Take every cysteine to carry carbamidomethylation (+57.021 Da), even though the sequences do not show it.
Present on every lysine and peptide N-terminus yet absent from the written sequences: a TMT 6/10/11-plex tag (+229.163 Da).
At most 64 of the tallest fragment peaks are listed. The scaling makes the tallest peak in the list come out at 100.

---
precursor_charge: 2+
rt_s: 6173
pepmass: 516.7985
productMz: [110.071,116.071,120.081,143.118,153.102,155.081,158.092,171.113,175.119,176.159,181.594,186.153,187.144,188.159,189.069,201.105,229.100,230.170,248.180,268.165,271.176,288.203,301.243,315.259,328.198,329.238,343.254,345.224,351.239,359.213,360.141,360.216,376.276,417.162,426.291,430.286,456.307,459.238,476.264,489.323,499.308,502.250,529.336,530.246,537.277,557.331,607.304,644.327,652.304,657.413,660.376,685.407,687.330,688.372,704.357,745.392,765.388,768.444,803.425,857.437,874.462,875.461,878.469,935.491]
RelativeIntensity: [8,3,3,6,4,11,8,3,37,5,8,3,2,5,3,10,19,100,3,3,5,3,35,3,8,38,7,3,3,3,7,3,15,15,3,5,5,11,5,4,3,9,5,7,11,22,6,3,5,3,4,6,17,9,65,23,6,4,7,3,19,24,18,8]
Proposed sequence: VPMMGIR
Conf.: 0.99
PTMs: only the fixed ones | Error: +0.2 ppm | Bond coverage: 6 of 6 | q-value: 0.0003
Annotated peaks: whole tag 230.170, y6 704.357, b1 329.238, y1 175.119, a1 301.243, b5 745.392, b3 557.331, int(PM) 229.100, y6-17 687.330, int(PMMG) 417.162, y4-17 459.238, int(PM-28) 201.105, b4 688.372, y1-17 158.092, y3-17 328.198, int(PMM) 360.141, int(PMMGI) 530.246, y5 607.304, int(GI-28) 143.118, y4 476.264, y2-17 271.176, a3 529.336, a4 660.376, y2 288.203, int(GI) 171.113, b2 426.291, y3 345.224, int(MG) 189.069

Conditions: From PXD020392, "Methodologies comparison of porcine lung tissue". Sample from Sus scrofa domesticus. The sample: material: lung tissue; tmt mix: control and hydrogen sulfide inhalation lung samples; fraction: fraction 4. Enzyme: trypsin. Note that the data were acquired on Orbitrap Fusion Lumos with HCD fragmentation.